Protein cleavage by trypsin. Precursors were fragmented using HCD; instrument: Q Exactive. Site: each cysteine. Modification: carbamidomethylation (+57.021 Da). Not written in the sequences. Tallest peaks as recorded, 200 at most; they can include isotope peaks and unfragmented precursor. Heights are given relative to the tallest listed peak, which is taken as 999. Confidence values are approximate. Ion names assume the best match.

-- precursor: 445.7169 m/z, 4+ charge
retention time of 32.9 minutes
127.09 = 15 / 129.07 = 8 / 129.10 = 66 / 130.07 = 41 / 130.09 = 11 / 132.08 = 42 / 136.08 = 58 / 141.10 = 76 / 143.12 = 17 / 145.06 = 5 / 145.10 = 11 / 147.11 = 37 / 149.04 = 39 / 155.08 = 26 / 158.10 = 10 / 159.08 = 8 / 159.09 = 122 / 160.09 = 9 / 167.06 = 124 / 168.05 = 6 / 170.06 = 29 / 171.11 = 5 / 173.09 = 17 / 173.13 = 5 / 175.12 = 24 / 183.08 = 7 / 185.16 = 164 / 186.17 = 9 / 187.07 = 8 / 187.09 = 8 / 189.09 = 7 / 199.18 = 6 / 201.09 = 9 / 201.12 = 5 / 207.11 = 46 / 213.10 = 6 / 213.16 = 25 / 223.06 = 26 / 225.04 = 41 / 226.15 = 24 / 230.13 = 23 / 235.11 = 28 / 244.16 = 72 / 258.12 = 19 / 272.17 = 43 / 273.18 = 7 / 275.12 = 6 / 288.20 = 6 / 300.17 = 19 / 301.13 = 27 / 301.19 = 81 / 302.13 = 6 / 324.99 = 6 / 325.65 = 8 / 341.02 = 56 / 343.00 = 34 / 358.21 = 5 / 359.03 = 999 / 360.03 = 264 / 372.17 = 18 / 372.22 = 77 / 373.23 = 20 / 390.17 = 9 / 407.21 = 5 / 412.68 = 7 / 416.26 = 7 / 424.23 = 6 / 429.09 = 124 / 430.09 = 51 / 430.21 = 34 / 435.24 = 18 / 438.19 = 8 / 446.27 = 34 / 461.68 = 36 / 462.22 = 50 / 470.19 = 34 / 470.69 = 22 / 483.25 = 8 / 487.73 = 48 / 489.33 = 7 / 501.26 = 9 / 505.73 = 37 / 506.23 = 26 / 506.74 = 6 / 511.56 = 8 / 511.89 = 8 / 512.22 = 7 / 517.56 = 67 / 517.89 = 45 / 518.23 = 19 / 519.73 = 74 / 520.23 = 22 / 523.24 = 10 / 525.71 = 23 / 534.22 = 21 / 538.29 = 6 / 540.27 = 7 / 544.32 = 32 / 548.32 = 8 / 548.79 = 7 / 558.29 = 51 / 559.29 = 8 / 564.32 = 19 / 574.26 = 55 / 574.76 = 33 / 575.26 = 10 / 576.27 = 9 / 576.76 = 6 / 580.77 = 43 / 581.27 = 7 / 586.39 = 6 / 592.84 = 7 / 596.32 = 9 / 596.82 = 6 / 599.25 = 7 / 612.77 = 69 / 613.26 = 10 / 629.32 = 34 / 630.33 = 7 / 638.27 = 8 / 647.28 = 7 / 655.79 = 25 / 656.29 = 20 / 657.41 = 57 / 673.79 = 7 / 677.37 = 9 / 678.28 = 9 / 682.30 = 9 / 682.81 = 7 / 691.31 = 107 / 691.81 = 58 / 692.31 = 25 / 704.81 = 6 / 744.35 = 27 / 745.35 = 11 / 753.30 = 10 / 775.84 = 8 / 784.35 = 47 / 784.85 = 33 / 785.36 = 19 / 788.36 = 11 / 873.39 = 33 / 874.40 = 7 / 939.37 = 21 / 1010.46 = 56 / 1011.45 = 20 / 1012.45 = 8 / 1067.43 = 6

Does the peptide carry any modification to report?
No modifications to list.

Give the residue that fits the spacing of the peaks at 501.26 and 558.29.
Gap of 57.03 observed, consistent with residue mass 57.02 for glycine (G).

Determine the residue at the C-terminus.
K, lysine.

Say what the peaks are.
147.11  y1 +K
244.16  y2 +P
301.19  y3 +G
372.22  y4 +A
501.26  y5 +E
558.29  y6 +G
629.32  y7 +A
744.35  y8 +D
873.39  y9 +E
1010.46  y10 +H
505.73  y10 2+
574.26  y11 2+ +H
655.79  y12 2+ +Y
691.31  y13 2+ +A
784.35  y14 2+ +W
523.24  y14 3+
213.16  b2 +VI
704.81  b12 2+
129.10  y1-H2O
130.09  y1-NH3
226.15  y2-H2O
647.28  y12-NH3 2+
682.30  y13-H2O 2+
775.84  y14-NH3 2+
185.16  a2
372.17  internal AYH
438.19  internal YHH
136.08  imm(Y)
159.09  imm(W)
160.09  imm(W) isotope
186.17  a2 isotope
373.23  y4 isotope
506.23  y10 2+ isotope
559.29  y6 isotope
574.76  y11 2+ isotope
575.26  y11 2+ 2nd isotope
630.33  y7 isotope
656.29  y12 2+ isotope
691.81  y13 2+ isotope
692.31  y13 2+ 2nd isotope
745.35  y8 isotope
784.85  y14 2+ isotope
874.40  y9 isotope

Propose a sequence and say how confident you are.
VIWAYHHEDAGEAGPK, near certain, 99%

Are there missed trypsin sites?
Missed sites: 0.

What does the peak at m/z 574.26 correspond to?
The identity of the m/z 574.26 peak is y11 2+: the last 11 residues (HHEDAGEAGPK), charge 2+.

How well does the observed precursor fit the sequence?
A theoretical m/z of 445.7167 puts the error at +0.5 ppm.

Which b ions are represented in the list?
b2 and b12.